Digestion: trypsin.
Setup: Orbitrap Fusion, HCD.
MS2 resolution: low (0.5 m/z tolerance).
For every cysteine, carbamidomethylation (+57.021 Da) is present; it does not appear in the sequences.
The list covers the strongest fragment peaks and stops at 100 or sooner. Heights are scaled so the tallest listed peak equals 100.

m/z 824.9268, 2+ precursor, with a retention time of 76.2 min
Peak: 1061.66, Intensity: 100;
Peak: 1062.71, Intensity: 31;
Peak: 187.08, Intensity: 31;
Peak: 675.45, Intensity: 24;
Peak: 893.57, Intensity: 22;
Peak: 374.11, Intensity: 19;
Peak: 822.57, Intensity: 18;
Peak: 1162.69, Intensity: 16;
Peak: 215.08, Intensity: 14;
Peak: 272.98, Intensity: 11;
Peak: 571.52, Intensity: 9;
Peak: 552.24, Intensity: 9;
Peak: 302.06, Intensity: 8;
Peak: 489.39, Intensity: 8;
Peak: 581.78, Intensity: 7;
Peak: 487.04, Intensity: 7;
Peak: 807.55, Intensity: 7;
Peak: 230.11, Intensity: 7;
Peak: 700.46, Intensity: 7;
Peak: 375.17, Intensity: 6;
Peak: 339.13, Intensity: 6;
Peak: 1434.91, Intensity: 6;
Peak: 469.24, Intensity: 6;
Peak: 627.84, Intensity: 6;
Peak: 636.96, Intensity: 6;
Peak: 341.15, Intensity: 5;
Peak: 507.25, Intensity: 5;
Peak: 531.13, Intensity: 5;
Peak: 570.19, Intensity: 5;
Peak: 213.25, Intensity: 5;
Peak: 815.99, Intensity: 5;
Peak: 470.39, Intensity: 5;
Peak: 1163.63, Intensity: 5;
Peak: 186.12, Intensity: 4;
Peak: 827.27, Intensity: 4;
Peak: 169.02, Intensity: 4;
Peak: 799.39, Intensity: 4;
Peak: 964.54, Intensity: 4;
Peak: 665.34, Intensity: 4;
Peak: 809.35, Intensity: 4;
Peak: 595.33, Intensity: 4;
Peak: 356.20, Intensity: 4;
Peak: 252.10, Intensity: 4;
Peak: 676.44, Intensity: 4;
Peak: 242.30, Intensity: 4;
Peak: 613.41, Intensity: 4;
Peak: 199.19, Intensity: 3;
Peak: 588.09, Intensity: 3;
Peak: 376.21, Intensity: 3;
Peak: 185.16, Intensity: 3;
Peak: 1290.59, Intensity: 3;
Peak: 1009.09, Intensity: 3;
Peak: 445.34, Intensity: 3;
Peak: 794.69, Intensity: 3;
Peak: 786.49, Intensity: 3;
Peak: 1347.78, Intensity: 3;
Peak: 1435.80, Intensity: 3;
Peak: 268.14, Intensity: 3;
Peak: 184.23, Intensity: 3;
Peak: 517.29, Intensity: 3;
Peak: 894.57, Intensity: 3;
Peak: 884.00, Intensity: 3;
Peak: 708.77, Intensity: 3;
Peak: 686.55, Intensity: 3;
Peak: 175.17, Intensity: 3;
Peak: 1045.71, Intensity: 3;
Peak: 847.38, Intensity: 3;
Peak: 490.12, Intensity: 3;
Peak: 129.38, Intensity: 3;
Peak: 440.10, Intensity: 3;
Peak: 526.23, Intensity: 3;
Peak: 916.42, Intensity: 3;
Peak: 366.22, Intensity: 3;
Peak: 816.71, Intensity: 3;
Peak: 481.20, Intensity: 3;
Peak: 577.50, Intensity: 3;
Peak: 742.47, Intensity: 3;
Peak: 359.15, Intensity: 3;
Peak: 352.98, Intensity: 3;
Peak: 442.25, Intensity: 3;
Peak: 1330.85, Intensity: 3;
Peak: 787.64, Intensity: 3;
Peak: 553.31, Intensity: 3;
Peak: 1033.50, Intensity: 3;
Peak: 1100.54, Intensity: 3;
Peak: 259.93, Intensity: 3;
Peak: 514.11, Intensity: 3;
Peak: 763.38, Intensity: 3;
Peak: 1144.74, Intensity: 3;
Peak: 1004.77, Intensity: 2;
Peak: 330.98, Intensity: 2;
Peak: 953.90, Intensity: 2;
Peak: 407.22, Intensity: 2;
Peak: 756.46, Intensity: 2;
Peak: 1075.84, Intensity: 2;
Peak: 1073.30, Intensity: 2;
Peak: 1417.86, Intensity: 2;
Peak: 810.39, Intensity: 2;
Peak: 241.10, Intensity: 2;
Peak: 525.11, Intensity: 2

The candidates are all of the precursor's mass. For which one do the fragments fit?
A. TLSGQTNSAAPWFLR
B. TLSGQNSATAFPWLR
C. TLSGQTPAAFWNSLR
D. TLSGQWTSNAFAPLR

C, namely TLSGQTPAAFWNSLR. b and y ions matched to peaks: 13 for A, 14 for B, 21 for C and 10 for D.

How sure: firm
Marked peaks:
* 175.17 = y1
* 489.39 = y4
* 675.45 = y5
* 822.57 = y6
* 893.57 = y7
* 964.54 = y8
* 1061.66 = y9
* 1162.69 = y10
* 1347.78 = y12
* 1434.91 = y13
* 215.08 = b2
* 302.06 = b3
* 359.15 = b4
* 756.46 = b8
* 1144.74 = y10-H2O
* 1417.86 = y13-NH3
* 469.24 = b5-H2O
* 571.52 = b6-NH3
* 187.08 = a2
* 676.44 = y5 M+1
* 894.57 = y7 M+1
* 1062.71 = y9 M+1
* 1163.63 = y10 M+1
* 1435.80 = y13 M+1